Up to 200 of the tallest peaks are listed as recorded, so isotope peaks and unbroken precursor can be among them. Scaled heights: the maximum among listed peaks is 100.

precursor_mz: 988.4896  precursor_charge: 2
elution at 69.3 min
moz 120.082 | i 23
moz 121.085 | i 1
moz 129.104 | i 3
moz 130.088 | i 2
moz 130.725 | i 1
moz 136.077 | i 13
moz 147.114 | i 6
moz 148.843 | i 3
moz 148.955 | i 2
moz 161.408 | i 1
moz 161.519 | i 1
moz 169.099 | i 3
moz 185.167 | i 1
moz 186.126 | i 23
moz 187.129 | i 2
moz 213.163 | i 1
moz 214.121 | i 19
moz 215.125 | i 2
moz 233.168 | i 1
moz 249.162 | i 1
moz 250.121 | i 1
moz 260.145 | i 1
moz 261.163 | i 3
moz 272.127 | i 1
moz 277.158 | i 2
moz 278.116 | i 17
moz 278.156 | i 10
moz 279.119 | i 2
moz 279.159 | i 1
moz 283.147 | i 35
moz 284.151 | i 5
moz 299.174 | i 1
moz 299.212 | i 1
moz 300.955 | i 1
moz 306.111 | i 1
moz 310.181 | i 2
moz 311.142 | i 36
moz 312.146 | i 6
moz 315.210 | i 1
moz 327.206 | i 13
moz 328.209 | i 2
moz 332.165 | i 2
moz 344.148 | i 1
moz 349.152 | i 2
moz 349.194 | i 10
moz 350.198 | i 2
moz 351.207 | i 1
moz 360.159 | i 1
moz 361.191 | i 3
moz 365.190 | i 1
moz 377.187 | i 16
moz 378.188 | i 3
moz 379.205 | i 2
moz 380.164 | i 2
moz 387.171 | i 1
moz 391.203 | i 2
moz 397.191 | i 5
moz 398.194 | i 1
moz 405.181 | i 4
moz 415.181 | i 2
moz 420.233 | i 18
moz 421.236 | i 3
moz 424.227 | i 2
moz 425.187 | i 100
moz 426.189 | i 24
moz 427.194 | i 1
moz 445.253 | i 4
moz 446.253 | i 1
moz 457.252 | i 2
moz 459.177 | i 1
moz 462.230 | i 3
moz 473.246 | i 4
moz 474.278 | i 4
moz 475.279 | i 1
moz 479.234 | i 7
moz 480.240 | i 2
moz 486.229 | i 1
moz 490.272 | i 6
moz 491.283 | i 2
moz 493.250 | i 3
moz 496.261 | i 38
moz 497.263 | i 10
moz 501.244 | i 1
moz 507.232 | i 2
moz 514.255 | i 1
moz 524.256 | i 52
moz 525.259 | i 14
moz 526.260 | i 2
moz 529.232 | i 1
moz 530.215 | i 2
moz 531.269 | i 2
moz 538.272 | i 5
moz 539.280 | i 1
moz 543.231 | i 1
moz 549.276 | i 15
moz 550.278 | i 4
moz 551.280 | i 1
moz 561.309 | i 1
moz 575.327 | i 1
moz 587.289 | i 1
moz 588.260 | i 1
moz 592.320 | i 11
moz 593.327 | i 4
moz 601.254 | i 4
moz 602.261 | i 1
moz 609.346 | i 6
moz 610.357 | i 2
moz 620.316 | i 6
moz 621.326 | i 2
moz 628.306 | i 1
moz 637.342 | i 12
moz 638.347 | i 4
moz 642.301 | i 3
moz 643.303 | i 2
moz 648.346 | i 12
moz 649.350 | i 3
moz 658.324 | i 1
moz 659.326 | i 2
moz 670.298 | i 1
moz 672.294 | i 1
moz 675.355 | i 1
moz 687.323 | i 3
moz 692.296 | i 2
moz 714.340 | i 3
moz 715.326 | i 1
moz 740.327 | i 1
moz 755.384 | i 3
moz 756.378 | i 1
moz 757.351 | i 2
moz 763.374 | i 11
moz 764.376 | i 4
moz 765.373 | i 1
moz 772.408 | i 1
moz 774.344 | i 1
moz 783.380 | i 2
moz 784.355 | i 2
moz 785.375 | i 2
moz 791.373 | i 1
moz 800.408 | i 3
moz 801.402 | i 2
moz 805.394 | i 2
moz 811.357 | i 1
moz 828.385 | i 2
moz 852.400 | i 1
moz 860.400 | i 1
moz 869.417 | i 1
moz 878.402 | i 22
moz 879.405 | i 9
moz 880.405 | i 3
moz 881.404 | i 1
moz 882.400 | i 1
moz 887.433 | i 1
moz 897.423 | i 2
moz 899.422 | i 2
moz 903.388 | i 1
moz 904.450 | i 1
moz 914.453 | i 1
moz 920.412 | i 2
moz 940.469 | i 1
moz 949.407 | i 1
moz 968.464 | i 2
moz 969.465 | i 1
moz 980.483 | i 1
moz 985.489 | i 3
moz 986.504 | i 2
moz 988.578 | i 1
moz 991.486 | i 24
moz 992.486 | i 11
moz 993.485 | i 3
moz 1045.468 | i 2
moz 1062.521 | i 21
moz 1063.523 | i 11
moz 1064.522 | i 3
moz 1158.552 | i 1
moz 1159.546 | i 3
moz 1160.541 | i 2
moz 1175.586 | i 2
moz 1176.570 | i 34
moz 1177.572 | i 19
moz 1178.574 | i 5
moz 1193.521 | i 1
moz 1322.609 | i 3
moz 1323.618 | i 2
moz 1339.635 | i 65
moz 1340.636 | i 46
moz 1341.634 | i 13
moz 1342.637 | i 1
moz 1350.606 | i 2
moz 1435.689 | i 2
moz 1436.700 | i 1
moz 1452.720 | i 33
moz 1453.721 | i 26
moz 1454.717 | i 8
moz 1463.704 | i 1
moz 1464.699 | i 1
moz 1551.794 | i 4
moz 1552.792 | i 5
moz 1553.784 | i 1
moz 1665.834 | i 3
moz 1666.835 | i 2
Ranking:
1. FYNVIYNAIDDVEAAMK (99%)
Annotation: 147.11 = y1+, 278.16 = y2+, 349.19 = y3+, 420.23 = y4+, 549.28 = y5+, 648.35 = y6+, 763.37 = y7+, 878.40 = y8+, 991.49 = y9+, 1062.52 = y10+, 1176.57 = y11+, 1339.64 = y12+, 1452.72 = y13+, 1551.79 = y14+, 1665.83 = y15+, 311.14 = b2+, 425.19 = b3+, 524.26 = b4+, 637.34 = b5+, 800.41 = b6+, 914.45 = b7+, 985.49 = b8+, 129.10 = y1-H2O+, 130.09 = y1-NH3+, 260.15 = y2-H2O+, 332.17 = y3-NH3+, 531.27 = y5-H2O+, 860.40 = y8-H2O+, 1158.55 = y11-H2O+, 1159.55 = y11-NH3+, 1322.61 = y12-NH3+, 1435.69 = y13-NH3+, 507.23 = b4-NH3+, 620.32 = b5-NH3+, 783.38 = b6-NH3+, 897.42 = b7-NH3+, 968.46 = b8-NH3+, 283.15 = a2+, 397.19 = a3+, 496.26 = a4+, 609.35 = a5+, 772.41 = a6+, 185.17 = int(VI-CO), 186.13 = int(NV-CO), 213.16 = int(VI), 214.12 = int(NV), 249.16 = int(IY-CO), 250.12 = int(YN-CO), 272.13 = int(EAA), 277.16 = int(IY), 278.12 = int(YN), 299.17 = int(NAI), 327.21 = int(NVI), 344.15 = int(IDD), 349.15 = int(YNA), 377.19 = int(YNV), 391.20 = int(IYN), 459.18 = int(DDVE), 490.27 = int(YNVI), 120.08 = F immonium, 136.08 = Y immonium, 121.09 = F immonium iso1, 187.13 = int(NV-CO) iso1, 215.13 = int(NV) iso1, 279.12 = int(YN) iso1, 279.16 = y2+ iso1, 284.15 = a2+ iso1, 312.15 = b2+ iso1, 328.21 = int(NVI) iso1, 350.20 = y3+ iso1, 378.19 = int(YNV) iso1, 398.19 = a3+ iso1, 421.24 = y4+ iso1, 426.19 = b3+ iso1, 427.19 = b3+ iso2, 497.26 = a4+ iso1, 525.26 = b4+ iso1, 526.26 = b4+ iso2, 550.28 = y5+ iso1, 551.28 = y5+ iso2, 638.35 = b5+ iso1, 649.35 = y6+ iso1, 764.38 = y7+ iso1, 765.37 = y7+ iso2, 879.41 = y8+ iso1, 880.41 = y8+ iso2, 881.40 = y8+ iso3, 969.47 = b8-NH3+ iso1, 992.49 = y9+ iso1, 993.49 = y9+ iso2, 1063.52 = y10+ iso1, 1064.52 = y10+ iso2, 1160.54 = y11-NH3+ iso1, 1177.57 = y11+ iso1, 1178.57 = y11+ iso2, 1323.62 = y12-NH3+ iso1, 1340.64 = y12+ iso1, 1341.63 = y12+ iso2, 1342.64 = y12+ iso3, 1436.70 = y13-NH3+ iso1, 1453.72 = y13+ iso1, 1454.72 = y13+ iso2, 1552.79 = y14+ iso1, 1553.78 = y14+ iso2, 1666.84 = y15+ iso1

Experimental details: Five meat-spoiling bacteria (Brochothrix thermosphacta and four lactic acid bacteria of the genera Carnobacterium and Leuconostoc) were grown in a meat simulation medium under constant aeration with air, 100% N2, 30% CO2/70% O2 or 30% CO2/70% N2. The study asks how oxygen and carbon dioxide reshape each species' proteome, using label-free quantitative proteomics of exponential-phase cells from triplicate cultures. Conditions of this sample: material: bacterial cells; medium: meat simulation medium; time: exponential growth phase. The sample was digested using trypsin. These are HCD spectra acquired on Q Exactive HF-X.